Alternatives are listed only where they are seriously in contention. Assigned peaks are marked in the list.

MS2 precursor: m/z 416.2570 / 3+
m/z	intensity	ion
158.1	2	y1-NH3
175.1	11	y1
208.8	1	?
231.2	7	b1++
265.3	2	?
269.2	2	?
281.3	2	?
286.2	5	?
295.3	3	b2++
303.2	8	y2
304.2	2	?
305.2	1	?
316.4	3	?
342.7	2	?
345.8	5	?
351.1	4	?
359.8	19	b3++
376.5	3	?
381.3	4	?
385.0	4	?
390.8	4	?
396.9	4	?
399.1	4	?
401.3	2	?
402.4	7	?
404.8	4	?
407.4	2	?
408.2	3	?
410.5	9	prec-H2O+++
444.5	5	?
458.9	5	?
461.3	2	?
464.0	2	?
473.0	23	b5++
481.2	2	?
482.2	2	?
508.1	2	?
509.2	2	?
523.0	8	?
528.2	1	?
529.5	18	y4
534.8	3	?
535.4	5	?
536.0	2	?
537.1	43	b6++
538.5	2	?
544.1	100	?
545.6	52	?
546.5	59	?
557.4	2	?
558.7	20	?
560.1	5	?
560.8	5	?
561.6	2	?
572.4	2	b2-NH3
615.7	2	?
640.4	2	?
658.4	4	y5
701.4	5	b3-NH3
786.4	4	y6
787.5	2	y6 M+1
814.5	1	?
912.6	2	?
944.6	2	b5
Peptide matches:
  [TMTpro]-RQELLQR 99%
Modifications: a TMTpro tag on the N-terminus
Theoretical neutral mass: 1245.7478 Da
Cleavages seen: 5 of 6
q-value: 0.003
Observed mass: 1245.749 Da

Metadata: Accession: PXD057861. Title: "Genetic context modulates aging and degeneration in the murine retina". The sample material stems from Mus musculus. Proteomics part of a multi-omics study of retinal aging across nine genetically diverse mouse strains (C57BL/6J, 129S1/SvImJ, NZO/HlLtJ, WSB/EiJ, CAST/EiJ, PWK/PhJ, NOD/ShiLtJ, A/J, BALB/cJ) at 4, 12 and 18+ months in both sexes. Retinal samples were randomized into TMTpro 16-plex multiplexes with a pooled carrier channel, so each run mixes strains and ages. Experimental condition: material: retina; mixed conditions: nine mouse strains at 4, 12 and 18 months, both sexes, plus pooled carrier channel. Peptides were produced with trypsin as the protease. The spectra come from Orbitrap Eclipse, and fragmentation was by CID. Expect fragment mass errors of up to 0.5 m/z.